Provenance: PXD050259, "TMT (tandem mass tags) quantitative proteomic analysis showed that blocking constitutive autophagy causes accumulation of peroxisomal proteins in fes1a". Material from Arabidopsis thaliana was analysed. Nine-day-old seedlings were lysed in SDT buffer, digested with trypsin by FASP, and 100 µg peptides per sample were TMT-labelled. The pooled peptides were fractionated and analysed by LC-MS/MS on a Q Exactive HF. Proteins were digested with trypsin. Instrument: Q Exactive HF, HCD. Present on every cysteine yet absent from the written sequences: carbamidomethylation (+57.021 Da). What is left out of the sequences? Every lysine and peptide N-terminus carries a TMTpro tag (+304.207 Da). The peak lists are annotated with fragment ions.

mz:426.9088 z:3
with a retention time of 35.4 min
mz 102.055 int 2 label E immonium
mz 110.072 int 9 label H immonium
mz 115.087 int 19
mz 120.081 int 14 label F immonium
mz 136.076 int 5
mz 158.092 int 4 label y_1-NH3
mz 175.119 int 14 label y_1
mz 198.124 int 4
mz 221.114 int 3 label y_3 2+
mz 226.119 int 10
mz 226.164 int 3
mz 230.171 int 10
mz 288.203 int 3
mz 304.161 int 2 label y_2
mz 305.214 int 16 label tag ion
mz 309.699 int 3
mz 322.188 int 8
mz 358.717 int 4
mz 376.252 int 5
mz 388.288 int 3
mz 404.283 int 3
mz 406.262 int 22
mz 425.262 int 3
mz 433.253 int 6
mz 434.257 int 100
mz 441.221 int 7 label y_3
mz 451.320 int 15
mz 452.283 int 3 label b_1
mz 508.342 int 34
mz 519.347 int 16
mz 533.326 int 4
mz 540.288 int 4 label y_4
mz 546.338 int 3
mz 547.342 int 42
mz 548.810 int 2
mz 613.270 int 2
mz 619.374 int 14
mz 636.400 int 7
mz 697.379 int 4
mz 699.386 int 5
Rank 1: FSTVVHER
Estimated confidence: high, 90%
Monoisotopic mass: 1277.7053 Da; Precursor error: -0.6 ppm; Share of listed intensity explained: 18%; Backbone bonds with an ion: 5 of 7; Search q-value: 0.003; Stretches of unproven order: S2-V4